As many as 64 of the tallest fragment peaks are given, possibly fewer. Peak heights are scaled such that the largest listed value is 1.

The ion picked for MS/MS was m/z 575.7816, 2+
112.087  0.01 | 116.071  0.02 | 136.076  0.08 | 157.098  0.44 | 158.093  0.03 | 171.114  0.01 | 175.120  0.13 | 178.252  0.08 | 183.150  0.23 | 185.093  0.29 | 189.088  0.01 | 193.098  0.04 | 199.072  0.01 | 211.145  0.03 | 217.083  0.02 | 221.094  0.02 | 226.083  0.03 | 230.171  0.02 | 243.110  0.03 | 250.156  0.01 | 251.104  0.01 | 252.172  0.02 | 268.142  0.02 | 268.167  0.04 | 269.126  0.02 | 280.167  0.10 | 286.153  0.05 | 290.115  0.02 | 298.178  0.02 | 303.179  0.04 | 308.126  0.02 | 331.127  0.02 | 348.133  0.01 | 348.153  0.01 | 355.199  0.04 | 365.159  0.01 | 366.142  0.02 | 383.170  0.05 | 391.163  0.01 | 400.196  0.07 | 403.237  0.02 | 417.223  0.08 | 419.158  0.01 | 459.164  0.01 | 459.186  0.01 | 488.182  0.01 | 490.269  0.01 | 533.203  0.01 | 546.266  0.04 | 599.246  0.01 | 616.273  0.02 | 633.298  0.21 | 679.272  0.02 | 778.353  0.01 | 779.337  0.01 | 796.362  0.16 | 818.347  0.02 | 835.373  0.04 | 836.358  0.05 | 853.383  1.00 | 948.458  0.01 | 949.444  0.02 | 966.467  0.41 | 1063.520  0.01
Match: SPIGYSENQR
Match confidence: 99%
Chemical formula: C48H75N15O18 | Precursor error: +6.2 ppm | Explained intensity: 89% | Cleavages seen: 9 of 9 | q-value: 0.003
Annotated peaks: 853.383 = y7, 157.098 = a2, 966.467 = y8, 185.093 = b2, 183.150 = int(PI-CO), 633.298 = y5, 796.362 = y6, 175.120 = y1, 280.167 = b3-H2O, 417.223 = y3, 136.076 = immonium Y, 400.196 = y3-NH3, 836.358 = y7-NH3, 286.153 = y2-NH3, 355.199 = b4, 546.266 = y4, 268.167 = int(PIG), 835.373 = y7-H2O, 303.179 = y2, 193.098 = int(GY-CO), 158.093 = y1-NH3, 211.145 = int(PI), 243.110 = int(NQ), 217.083 = int(SE), 308.126 = int(GYS), 616.273 = y5-NH3, 298.178 = b3, 221.094 = int(GY), 331.127 = int(SEN), 949.444 = y8-NH3, 290.115 = int(GYS-H2O), 112.087 = immonium R-NH3, 1063.520 = y9, 779.337 = y6-NH3, 171.114 = int(IG), 948.458 = y8-H2O, 459.186 = int(SENQ), 251.104 = int(YS), 189.088 = int(SE-CO), 199.072 = int(SE-H2O), 778.353 = y6-H2O

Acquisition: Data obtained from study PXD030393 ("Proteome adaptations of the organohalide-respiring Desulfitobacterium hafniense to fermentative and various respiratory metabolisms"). The sample material stems from Desulfitobacterium hafniense DCB-2. Sample details: strain: DCB-2; material: cells; extract: OFF-Gel peptide fraction; fraction: 06. Proteins were subjected to digestion with trypsin. Spectra from Orbitrap Fusion Lumos, fragmentation method HCD.